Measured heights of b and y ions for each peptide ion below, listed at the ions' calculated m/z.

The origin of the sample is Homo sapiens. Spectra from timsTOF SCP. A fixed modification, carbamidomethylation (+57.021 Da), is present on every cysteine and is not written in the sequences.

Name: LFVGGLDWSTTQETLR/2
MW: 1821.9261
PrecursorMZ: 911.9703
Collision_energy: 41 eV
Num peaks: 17
261.160 72 b2
360.228 48 b3
389.251 71 y3
417.250 100 b4
474.271 32 b5
518.293 42 y4
587.355 52 b6
646.352 47 y5
702.382 55 b7
747.400 50 y6
848.447 52 y7
888.461 42 b8
935.479 38 y8
1076.541 42 b10
1121.559 37 y9
1406.691 22 y12
1463.713 24 y13

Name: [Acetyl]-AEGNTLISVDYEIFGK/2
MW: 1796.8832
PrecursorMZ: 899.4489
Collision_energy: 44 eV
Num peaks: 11
300.119 48 b3
351.203 37 y3
414.162 32 b4
464.287 30 y4
515.210 100 b5
593.329 43 y5
628.294 62 b6
741.378 26 b7
871.420 65 y7
970.488 47 y8
1057.520 35 y9

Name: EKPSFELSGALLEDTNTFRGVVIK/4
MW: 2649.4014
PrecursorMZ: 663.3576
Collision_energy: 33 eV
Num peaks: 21
260.197 82 y2
359.674 75 b6^2
416.216 58 b7^2
488.243 44 b9^2
567.835 100 y10^2
589.298 19 b5
625.349 69 y11^2
689.870 79 y12^2
718.341 68 b6
746.412 66 y13^2
802.954 53 y14^2
818.525 57 y7
866.983 49 y16^2
910.499 61 y17^2
918.457 39 b8
919.572 46 y8
975.478 71 b9
1033.615 42 y9
1046.515 34 b10
1159.599 48 b11
1378.733 34 y12

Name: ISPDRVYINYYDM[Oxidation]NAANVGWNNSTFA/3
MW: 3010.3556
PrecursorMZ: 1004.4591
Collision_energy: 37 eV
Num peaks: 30
237.123 25 y2
338.171 55 y3
416.222 97 b7^2
425.203 50 y4
529.785 91 b9^2
539.246 24 y5
569.304 45 b5
611.317 100 b10^2
653.289 47 y6
668.373 35 b6
692.848 33 b11^2
750.362 61 b12^2
823.880 6 b13^2
831.436 55 b7
839.368 58 y7
880.901 65 b14^2
896.390 45 y8
916.420 96 b15^2
944.520 35 b8
951.938 62 b16^2
995.458 42 y9
1008.960 60 b17^2
1058.494 64 b18^2
1058.563 55 b9
1087.005 95 b19^2
1109.501 31 y10
1180.538 42 y11
1221.626 48 b10
1294.087 42 b22^2
1388.127 63 b24^2

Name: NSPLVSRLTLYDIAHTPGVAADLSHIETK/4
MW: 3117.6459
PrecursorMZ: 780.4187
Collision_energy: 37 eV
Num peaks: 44
248.160 42 y2
299.135 45 b3
314.177 63 y5^2
357.693 25 y6^2
377.203 24 y3
412.219 22 b4
414.235 35 y7^2
471.748 36 y8^2
484.780 38 b9^2
490.287 68 y4
507.267 63 y9^2
511.287 47 b5
541.322 33 b10^2
542.785 54 y10^2
598.320 23 b6
622.854 10 b11^2
627.346 28 y5
669.357 39 y13^2
680.367 39 b12^2
714.378 100 y6
719.880 57 y14^2
736.909 49 b13^2
754.421 9 b7
772.428 36 b14^2
788.410 36 y15^2
823.928 38 y16^2
827.462 36 y7
840.957 30 b15^2
880.471 33 y17^2
891.481 23 b16^2
937.984 35 y18^2
942.489 32 y8
968.518 50 b18^2
968.552 37 b9
1013.526 17 y9
1018.052 16 b19^2
1053.571 41 b20^2
1076.058 88 y20^2
1081.636 27 b10
1084.563 16 y10
1146.603 32 b22^2
1183.632 19 y11
1337.706 28 y13
1359.727 17 b12

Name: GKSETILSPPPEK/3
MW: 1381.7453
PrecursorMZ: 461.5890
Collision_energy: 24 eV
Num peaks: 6
470.261 40 y4
503.246 85 b5
567.314 35 y5
616.330 100 b6
654.346 52 y6
729.414 72 b7

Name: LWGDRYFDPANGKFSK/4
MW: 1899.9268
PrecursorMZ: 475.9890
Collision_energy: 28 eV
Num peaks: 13
300.171 64 b2
381.213 34 y3
424.735 46 y8^2
509.308 39 y4
555.783 25 y10^2
566.330 31 y5
611.288 68 b10^2
637.314 49 y11^2
680.373 100 y6
751.410 49 y7
848.462 34 y8
894.429 42 y15^2
963.489 70 y9

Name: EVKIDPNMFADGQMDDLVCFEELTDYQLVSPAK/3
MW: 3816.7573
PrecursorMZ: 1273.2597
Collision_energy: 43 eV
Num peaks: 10
315.203 49 y3
402.235 61 y4
501.303 53 y5
585.324 61 b5
900.430 57 y15^2
905.509 41 y8
949.964 100 y16^2
1020.536 49 y9
1121.584 31 y10
1674.741 7 y29^2